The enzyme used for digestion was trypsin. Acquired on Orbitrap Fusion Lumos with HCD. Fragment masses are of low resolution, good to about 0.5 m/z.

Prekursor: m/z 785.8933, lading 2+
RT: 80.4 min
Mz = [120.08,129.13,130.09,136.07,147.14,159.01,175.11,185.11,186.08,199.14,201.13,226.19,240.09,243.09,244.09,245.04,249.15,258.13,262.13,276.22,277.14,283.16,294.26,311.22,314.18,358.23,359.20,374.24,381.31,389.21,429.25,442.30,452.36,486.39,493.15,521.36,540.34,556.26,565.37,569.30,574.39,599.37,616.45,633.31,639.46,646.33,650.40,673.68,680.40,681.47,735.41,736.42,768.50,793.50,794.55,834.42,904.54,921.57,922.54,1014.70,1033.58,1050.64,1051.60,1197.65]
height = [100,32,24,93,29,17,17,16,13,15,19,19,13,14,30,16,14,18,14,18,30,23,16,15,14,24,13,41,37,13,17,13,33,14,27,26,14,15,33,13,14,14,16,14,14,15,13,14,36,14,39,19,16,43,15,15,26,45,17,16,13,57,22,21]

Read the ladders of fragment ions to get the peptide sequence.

Precursor neutral mass is 1569.772 Da (m/z 785.8933, charge state 2+).

Take water plus a proton (19.018) as the start and read the y series from the C-terminus:
y1 147.14: +128.12 = K/Q
y2 294.26: +147.12 = F
y3 381.31: +87.05 = S
y4 452.36: +71.05 = A
y5 565.37: +113.01 = L/I
y6 680.40: +115.03 = D
y7 793.50: +113.10 = L/I
y8 921.57: +128.07 = K/Q
y9 1050.64: +129.07 = E
y10 1197.65: +147.01 = F
Step from the last y ion to MH+: 373.13 = an unread stretch

Series: b; read from: N-terminus; start: a proton (1.007):
b? 374.24: +373.23 = an unread stretch
b? 521.36: +147.12 = F
b? 650.40: +129.04 = E

Partial sequence: [373.23 Da]FE(K/Q)LDLASF(K/Q). Read L as L or I.

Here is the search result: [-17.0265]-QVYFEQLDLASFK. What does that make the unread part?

The gap of 373.23 is [-17.0265]-QVY, calculated 373.164.
The whole peptide comes to 1569.772 Da, against 1569.772 measured.

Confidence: 99%
Labelled peaks:
mz,ion
120.08,F immonium
136.07,Y immonium
1050.64,y9
921.57,y8
793.50,y7
374.24,b3
381.31,y3
680.40,y6
565.37,y5
452.36,y4
129.13,y1-H2O
147.14,y1
521.36,b4
904.54,y8-NH3
1051.60,y9 isotope
1197.65,y10
276.22,y2-H2O
922.54,y8 isotope
294.26,y2
794.55,y7 isotope
633.31,b5-NH3
599.37,y10++
681.47,y6 isotope
1033.58,y9-NH3
650.40,b5